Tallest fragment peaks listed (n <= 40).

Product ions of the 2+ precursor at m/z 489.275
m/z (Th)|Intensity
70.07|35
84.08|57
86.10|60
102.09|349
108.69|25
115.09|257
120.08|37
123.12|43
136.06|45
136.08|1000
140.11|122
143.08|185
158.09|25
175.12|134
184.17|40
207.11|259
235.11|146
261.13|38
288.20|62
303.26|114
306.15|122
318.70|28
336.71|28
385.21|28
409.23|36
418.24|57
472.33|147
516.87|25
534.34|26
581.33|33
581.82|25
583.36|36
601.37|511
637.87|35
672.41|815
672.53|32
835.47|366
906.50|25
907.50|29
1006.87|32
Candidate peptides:
1) AAYAEK(prop)LR	90%
Mods: propionylation on K6
Molecular formula: C44H72N12O13
Calculated monoisotopic mass: 976.5342 Da
Share of listed intensity explained: 78%
Protein: Glycerol-3-phosphate phosphatase (PGP, A6NDG6)
Neutral mass: 976.535 Da
Order not shown by the fragments: none
Identified fragments: 175.12 (y1), 288.20 (y2), 472.33 (y3), 601.37 (y4), 672.41 (y5), 336.71 (y5^2), 835.47 (y6), 418.24 (y6^2), 143.08 (b2), 306.15 (b3), 158.09 (y1-17), 583.36 (y4-18), 409.23 (y6-18^2), 115.09 (a2), 207.11 (internal-AY-28), 235.11 (internal-AY), 86.10 (L/I immonium), 136.08 (Y immonium)

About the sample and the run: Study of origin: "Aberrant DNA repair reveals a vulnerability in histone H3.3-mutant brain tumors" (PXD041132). The material is from Homo sapiens. Conditions of this sample: strain: U2OS; material: cells (histone gel bands from total extract). Digestion was done with trypsin. Measured on Q Exactive HF (HCD).